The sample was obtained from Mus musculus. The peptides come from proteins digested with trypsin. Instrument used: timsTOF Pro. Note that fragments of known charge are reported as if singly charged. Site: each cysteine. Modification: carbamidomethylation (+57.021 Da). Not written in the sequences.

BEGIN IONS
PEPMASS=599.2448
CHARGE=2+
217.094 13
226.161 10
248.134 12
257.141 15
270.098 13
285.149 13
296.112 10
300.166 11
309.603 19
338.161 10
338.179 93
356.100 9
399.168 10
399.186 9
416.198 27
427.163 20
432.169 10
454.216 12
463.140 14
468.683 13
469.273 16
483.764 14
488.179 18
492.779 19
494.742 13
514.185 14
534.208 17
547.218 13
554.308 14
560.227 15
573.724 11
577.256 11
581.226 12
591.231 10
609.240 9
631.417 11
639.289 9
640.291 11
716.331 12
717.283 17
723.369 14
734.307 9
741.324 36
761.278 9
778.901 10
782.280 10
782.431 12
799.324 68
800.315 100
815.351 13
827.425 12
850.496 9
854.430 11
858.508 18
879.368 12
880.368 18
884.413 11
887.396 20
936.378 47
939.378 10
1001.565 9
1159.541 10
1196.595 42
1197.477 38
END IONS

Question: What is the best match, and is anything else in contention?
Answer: NFHCWDYR (near certain)

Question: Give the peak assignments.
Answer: y2 338.179; y4 639.289; y5-NH3 782.280; y5 799.324; y6 936.378